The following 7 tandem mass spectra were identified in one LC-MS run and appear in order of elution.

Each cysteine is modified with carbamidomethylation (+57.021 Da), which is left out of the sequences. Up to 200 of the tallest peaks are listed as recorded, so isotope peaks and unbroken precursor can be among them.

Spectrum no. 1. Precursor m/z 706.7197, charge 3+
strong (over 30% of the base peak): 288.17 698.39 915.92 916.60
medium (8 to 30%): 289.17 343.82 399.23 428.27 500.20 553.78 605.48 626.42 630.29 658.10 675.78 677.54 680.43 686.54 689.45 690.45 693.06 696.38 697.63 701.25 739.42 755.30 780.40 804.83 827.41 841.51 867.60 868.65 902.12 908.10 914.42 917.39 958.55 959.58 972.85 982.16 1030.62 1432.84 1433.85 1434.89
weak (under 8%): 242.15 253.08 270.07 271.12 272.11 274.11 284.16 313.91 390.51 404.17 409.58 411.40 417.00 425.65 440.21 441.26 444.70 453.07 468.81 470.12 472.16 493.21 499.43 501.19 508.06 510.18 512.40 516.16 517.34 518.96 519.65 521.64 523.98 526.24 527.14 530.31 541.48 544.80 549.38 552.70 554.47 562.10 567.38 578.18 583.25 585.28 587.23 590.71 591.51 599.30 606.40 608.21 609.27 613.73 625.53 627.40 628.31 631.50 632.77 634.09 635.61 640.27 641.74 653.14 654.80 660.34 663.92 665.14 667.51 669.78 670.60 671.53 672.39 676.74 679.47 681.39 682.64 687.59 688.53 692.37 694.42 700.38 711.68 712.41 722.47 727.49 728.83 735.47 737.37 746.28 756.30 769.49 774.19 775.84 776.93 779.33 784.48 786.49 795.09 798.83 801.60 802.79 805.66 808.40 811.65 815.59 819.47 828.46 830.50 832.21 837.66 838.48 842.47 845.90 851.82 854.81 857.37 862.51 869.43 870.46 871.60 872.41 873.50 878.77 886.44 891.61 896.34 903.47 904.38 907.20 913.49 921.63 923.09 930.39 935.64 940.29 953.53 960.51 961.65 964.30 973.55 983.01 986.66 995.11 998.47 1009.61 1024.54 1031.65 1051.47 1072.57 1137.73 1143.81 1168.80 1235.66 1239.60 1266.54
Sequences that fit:
1. RGVQQGLQYLSSDRIEIR [99%]
Ion assignments: y2 +IR = 288.17, y5 +RIE = 686.54, y5 2+ = 343.82, y6 +D = 801.60, b4 = 441.26, b7 +QGL = 739.42, b8 +Q = 867.60, b9 +Y = 1030.62, b13 = 1432.84, b16 2+ +RIE = 915.92, y3-H2O = 399.23, y8-NH3 = 958.55, b6 or y10 2+ = 626.42, b17 2+ or y17-H2O 2+ = 972.85, y5 13C = 687.59, y8-NH3 13C = 959.58, b9 13C = 1031.65, b13 13C = 1433.85

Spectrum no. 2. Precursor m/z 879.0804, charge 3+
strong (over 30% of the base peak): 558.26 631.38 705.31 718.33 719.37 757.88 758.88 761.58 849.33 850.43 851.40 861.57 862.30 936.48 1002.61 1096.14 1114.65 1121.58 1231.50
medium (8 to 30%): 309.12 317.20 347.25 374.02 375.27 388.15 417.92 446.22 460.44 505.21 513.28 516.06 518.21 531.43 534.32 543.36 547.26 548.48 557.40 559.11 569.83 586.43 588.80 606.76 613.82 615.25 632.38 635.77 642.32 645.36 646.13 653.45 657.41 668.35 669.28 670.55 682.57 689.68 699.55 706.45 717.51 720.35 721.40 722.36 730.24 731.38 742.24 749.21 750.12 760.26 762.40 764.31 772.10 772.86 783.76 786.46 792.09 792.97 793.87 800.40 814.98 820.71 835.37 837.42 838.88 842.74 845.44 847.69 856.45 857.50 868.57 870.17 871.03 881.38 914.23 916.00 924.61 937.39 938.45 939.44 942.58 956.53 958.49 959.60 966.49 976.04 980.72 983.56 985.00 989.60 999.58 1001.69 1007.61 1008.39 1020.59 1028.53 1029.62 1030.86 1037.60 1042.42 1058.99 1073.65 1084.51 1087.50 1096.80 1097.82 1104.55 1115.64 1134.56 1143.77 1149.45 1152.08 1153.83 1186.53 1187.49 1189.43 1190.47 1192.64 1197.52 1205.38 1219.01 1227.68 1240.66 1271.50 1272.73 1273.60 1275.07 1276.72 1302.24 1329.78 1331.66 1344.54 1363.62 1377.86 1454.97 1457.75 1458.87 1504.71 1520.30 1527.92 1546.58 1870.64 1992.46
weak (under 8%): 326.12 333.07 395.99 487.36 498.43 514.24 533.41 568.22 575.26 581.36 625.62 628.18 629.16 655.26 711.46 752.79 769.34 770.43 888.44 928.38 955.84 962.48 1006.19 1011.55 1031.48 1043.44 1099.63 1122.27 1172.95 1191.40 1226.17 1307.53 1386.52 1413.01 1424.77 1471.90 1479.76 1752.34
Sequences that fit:
1. APFEISGGQNIGTGNANASMSNAEAAR [99%]
Ion assignments: y3 +AAR = 317.20, y4 +E = 446.22, y6 +NA = 631.38, y7 +S = 718.33, y8 +M = 849.33, y9 +S = 936.48, y10 +A = 1007.61, y11 +N = 1121.58, y12 +A = 1192.64, y14 +GN = 1363.62, y14 2+ = 682.57, y16 2+ +GT = 761.58, y23 2+ = 1096.14, b5 = 558.26, b6 +S = 645.36, b11 = 1114.65, b13 +GT = 1272.73, b15 2+ +GN = 722.36, b16 2+ +A = 757.88, b17 2+ +N = 814.98, b18 2+ +A = 850.43, b21 2+ +SMS = 1002.61, b26 2+ = 1231.50, y6 13C = 632.38, y9 13C = 937.39, b11 13C = 1115.64, b13 13C = 1273.60

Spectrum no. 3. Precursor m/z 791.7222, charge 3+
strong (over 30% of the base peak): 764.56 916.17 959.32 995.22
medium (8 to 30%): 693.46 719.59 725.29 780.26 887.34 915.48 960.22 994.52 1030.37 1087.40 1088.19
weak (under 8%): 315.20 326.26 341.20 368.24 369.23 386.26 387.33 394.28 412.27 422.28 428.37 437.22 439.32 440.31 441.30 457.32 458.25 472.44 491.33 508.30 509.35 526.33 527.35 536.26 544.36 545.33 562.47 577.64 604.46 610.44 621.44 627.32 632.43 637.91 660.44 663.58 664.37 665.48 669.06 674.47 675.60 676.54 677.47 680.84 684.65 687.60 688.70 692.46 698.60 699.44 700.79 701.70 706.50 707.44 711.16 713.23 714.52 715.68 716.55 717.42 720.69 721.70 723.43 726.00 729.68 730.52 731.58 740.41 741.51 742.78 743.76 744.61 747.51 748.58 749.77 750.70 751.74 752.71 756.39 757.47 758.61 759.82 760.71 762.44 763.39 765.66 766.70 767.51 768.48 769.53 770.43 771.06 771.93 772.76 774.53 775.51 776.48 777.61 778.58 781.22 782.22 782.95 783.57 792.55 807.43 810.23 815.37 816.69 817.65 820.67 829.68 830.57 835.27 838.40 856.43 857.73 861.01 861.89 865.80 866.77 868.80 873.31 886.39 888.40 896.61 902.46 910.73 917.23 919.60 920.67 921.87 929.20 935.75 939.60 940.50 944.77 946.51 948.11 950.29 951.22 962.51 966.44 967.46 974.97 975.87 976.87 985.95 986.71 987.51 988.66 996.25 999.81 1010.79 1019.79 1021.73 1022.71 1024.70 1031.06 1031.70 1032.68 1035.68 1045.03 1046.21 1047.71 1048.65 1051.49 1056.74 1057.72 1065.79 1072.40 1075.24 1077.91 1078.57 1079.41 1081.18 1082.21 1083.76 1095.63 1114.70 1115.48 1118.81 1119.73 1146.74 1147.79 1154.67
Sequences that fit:
1. SLNAASGDVTGYTAYLDKFHSR [99%]
Ion assignments: y13 2+ = 780.26, y15 2+ +DV = 887.34, y16 2+ +G = 915.48, y17 2+ +S = 959.32, y18 2+ +A = 994.52, y19 2+ +A = 1030.37, y20 2+ +N = 1087.40, y20 3+ = 725.29, b3 +SLN = 315.20, b4 +A = 386.26, b5 +A = 457.32, b6 +S = 544.36, b4 13C = 387.33

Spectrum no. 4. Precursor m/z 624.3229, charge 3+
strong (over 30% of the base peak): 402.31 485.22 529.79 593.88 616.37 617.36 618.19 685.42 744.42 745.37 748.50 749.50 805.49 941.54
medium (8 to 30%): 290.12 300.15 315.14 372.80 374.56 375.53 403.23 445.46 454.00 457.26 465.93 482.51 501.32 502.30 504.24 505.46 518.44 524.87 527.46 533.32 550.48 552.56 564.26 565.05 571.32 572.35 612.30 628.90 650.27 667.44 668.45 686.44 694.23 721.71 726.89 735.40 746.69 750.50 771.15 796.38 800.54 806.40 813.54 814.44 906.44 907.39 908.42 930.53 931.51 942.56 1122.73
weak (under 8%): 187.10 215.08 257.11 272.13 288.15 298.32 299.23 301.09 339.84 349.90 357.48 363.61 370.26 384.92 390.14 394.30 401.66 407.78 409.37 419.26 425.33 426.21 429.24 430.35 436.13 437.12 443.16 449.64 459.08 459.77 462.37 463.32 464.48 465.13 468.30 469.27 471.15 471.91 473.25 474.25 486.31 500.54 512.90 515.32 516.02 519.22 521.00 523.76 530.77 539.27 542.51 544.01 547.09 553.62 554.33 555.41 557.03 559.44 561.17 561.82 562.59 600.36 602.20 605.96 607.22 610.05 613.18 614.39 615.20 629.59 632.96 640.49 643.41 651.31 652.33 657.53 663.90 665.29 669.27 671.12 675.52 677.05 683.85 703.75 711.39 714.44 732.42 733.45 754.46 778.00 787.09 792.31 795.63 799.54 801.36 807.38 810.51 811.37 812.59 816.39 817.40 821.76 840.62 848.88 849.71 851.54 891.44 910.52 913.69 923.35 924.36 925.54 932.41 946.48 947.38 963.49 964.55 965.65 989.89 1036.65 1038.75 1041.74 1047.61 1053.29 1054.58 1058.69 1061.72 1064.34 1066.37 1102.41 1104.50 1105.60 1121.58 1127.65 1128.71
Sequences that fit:
1. WLGQSLQQWQDVNLR [99%]
Ion assignments: y3 +NLR = 402.31, y4 +V = 501.32, y5 +D = 616.37, y6 +Q = 744.42, y6 2+ = 372.80, y7 +W = 930.53, y7 2+ = 465.93, y8 2+ +Q = 529.79, y9 2+ +Q = 593.88, y10 2+ +L = 650.27, y11 2+ +S = 694.23, b2 +WL = 300.15, b4 +GQ = 485.22, b5 +S = 572.35, b6 +L = 685.42, b7 +Q = 813.54, b8 +Q = 941.54, b9 +W = 1127.65, b9 2+ = 564.26, b12 2+ +QDV = 735.40, b6-H2O = 667.44, y3 13C = 403.23, b4 13C = 486.31, y5 13C = 617.36, b6 13C = 686.44, y6 13C = 745.37, b7 13C = 814.44, y7 13C = 931.51, b8 13C = 942.56, b9 13C = 1128.71

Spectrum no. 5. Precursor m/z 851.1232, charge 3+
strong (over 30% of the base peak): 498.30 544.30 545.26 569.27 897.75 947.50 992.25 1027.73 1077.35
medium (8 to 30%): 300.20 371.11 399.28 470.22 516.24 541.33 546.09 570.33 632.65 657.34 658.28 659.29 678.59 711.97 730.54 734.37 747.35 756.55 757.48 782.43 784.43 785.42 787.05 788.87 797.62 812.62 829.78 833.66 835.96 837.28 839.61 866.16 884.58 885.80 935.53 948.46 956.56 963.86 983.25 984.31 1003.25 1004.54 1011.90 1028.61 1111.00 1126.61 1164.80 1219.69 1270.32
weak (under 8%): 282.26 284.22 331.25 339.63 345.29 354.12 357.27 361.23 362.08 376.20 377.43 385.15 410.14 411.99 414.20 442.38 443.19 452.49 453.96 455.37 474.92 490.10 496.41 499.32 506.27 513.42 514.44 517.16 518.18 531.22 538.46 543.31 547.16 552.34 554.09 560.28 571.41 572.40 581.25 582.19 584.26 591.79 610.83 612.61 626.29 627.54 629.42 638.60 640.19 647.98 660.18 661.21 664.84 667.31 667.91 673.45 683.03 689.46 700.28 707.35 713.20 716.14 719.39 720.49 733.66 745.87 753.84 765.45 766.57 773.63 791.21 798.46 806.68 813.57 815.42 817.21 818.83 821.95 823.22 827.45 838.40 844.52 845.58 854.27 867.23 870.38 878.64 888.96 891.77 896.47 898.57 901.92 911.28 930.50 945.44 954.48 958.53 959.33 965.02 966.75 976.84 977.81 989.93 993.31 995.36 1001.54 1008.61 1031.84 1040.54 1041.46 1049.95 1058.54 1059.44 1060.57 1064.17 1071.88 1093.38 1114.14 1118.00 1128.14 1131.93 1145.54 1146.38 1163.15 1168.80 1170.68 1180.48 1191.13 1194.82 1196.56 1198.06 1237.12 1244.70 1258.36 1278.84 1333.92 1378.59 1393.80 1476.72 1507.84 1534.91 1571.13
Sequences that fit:
1. ADIVVAGGTEAVIHPLPLAAFSQM(ox)K [99%]
Ion assignments: y9 = 1008.61, y12 2+ +HPL = 678.59, y16 2+ = 884.58, y18 2+ +GT = 963.86, y19 2+ +G = 992.25, y20 2+ +A = 1027.73, y21 2+ +V = 1077.35, y22 2+ +V = 1126.61, b3 +ADI = 300.20, b4 +V = 399.28, b5 +V = 498.30, b6 +A = 569.27, b7 +G = 626.29, y19-H2O 2+ = 983.25, a11 = 956.56, b9 or y14 2+ = 784.43, b5 13C = 499.32, b6 13C = 570.33

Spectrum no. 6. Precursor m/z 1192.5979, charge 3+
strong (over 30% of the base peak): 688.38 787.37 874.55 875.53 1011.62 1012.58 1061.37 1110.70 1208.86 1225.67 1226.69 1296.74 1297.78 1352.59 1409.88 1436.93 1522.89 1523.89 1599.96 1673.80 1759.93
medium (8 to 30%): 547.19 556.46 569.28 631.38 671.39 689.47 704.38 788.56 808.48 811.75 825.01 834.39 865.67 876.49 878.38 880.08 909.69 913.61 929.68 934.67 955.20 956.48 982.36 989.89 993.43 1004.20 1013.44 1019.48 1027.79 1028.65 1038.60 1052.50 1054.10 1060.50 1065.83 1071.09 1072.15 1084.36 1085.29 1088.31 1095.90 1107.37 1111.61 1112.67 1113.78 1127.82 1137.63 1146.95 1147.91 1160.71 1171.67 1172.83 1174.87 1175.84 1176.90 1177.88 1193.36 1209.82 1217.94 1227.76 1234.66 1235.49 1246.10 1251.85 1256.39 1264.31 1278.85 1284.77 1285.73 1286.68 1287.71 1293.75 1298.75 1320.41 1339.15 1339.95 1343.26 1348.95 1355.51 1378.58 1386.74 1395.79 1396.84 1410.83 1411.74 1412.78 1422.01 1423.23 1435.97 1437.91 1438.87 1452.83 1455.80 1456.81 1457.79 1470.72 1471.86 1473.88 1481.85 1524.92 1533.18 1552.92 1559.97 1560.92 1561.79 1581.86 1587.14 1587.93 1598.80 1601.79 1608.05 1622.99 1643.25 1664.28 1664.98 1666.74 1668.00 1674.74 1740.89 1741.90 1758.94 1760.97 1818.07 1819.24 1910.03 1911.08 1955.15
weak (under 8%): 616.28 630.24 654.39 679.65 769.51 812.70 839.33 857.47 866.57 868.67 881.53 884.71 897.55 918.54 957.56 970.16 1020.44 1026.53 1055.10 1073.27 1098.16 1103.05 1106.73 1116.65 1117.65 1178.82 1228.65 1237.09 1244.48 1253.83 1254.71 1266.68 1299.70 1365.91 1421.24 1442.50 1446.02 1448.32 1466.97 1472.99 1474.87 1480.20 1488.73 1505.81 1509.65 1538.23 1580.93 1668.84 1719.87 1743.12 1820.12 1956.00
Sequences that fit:
1. EELTAAGLDRDIWQCPVVLLADVHSVGVQGDGR [90%]
Ion assignments: y6 = 631.38, y7 +G = 688.38, y8 +V = 787.37, y9 +S = 874.55, y10 +H = 1011.62, y11 +V = 1110.70, y12 +D = 1225.67, y13 +A = 1296.74, y14 +L = 1409.88, y15 +L = 1522.89, y16 2+ +V = 811.75, y18 +PV = 1818.07, y18 2+ = 909.69, y19 2+ +C = 989.89, y21 2+ +WQ = 1146.95, b11 = 1171.67, b12 +I = 1284.77, b14 +WQ = 1598.80, b15 +C = 1758.94, b15 2+ = 880.08, b18 2+ +PVV = 1027.79, b19 2+ +L = 1084.36, b29 2+ = 1587.14, y7-NH3 = 671.39, y8-H2O = 769.51, y9-NH3 = 857.47, b7-H2O = 654.39, b10-H2O = 1038.60, b12-H2O = 1266.68, b14-H2O = 1580.93, b14-NH3 = 1581.86, b15-H2O = 1740.89, b15-NH3 = 1741.90, y26 2+ or b13-H2O = 1452.83, y7 13C = 689.47, y8 13C = 788.56, y9 13C = 875.53, y10 13C = 1012.58, y11 13C = 1111.61, y12 13C = 1226.69, y13 13C = 1297.78, y14 13C = 1410.83, y15 13C = 1523.89, y18 13C = 1819.24

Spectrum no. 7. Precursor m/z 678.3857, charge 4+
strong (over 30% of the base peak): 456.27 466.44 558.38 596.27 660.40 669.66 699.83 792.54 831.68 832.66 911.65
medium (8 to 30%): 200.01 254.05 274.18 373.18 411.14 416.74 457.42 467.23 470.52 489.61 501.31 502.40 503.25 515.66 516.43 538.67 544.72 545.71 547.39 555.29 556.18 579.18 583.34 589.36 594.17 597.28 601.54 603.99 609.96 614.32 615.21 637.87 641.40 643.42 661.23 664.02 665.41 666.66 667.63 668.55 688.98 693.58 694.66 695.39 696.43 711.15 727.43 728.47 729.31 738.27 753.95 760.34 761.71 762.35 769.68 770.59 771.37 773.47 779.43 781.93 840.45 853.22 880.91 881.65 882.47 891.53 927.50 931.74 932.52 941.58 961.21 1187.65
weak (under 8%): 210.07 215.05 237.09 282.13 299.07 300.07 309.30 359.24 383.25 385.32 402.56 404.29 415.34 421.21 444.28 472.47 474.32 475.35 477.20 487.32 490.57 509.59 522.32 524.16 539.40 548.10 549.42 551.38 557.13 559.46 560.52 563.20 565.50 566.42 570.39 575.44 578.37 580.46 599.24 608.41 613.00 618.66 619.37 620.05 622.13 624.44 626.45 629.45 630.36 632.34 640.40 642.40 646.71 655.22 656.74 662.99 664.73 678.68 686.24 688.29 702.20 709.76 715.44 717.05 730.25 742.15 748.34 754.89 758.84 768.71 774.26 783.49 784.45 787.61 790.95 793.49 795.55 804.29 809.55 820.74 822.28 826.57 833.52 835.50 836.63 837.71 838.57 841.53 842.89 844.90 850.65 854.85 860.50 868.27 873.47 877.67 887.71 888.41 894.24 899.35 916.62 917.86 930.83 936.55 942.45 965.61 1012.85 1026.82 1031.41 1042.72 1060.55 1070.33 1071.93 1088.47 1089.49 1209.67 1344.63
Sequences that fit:
1. QAVEADVHVVGVSSLAAGHLTLVPALR isolated at M+1 [90%]
Ion assignments: y3 +ALR = 359.24, y4 +P = 456.27, y5 +V = 555.29, y6 +L = 668.55, y17 2+ = 831.68, y18 2+ +V = 880.91, y21 3+ +VHV = 699.83, y23 3+ +AD = 761.71, b2 +QA = 200.01, b3 +V = 299.07, b6 +EAD = 614.32, b16 2+ = 781.93, b4-NH3 = 411.14, b6-H2O = 596.27, b7-H2O = 695.39, b12-NH3 = 1187.65, y12 2+ or b19 3+ = 609.96, y13 2+ or y20 3+ = 666.66, y4 13C = 457.42, y5 13C = 556.18, b6-H2O 13C = 597.28

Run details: Organism: Cutibacterium granulosum DSM 20700. The peptides result from digestion with trypsin. The peptide ions were fragmented by CID; the mass spectrometer was Orbitrap Fusion Lumos. Fragment tolerance: 0.5 m/z.